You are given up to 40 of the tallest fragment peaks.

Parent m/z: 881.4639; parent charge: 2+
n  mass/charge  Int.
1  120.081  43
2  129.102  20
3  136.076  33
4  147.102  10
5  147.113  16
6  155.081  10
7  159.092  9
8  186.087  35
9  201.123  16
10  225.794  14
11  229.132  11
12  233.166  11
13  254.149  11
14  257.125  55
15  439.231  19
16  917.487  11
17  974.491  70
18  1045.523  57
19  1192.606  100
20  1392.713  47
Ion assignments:
974.49 y9+
1045.52 y10+
1192.61 y11+
1392.71 y13+
186.09 b2+
257.13 b3+
439.23 b5-H2O+
229.13 a3+
201.12 internal LS
120.08 Imm-F
Shortlist:
1. NAALSIFAGGEESIVQR - very likely, 90%
Modifications: none
Chemical formula: C76H124N22O26
Monoisotopic mass: 1760.9057 Da
Precursor error: +4.3 ppm
Share of listed intensity explained: 76%
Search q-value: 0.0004
Protein match: 3-hydroxyisobutyrate dehydrogenase-like 1, mitochondrial (A0A3Q7ENB7)
Protein positions: 139-155
Precursor neutral mass: 1760.913 Da
Residues whose order the peaks leave open: N1-A2, S5-I6, G9-R17

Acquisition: The biological material was derived from Solanum lycopersicum. Experimental condition: strain: Micro-Tom; material: stamens from 10 mm floral buds. Digestion: trypsin. Acquisition was done on Q Exactive.